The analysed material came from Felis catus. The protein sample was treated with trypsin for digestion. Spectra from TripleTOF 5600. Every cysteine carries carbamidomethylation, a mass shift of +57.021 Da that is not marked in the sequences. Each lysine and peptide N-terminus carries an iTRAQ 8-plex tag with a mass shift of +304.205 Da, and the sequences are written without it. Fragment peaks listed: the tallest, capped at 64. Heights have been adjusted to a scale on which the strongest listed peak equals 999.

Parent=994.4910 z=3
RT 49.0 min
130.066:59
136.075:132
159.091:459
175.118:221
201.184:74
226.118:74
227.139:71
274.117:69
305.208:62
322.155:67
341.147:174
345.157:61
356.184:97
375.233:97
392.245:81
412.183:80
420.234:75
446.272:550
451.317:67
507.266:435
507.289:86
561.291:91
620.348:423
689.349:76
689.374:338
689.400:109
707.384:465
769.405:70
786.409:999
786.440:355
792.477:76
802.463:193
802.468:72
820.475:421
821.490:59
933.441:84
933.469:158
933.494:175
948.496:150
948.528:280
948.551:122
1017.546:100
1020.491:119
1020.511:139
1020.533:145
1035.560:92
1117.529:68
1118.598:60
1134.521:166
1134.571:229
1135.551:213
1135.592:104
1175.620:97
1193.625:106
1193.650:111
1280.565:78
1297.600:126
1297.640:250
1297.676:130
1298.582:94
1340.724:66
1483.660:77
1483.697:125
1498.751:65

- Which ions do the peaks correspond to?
  136.08  imm(Y)
159.09  imm(W)
175.12  y1
226.12  int. PQ
341.15  int. PQD
345.16  int. SAW
375.23  y3
392.25  b1
412.18  int. PQDA
446.27  y4
507.27  b2
561.29  y5
620.35  b3
689.35  y6
689.37  b4-H2O
707.38  b4
786.41  y7
792.48  a5
802.46  b5-H2O
820.48  b5
933.47  y8
948.53  b6
1017.55  b7-H2O
1020.51  y9
1035.56  b7
1117.53  y10-NH3
1118.60  b8-H2O
1134.57  y10
1175.62  b9-H2O
1193.63  b9
1297.60  y11
1340.72  b10
1483.70  y12
1498.75  b12

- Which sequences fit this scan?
  SDISIQSTGFSAWYNSFPQDASLR, secure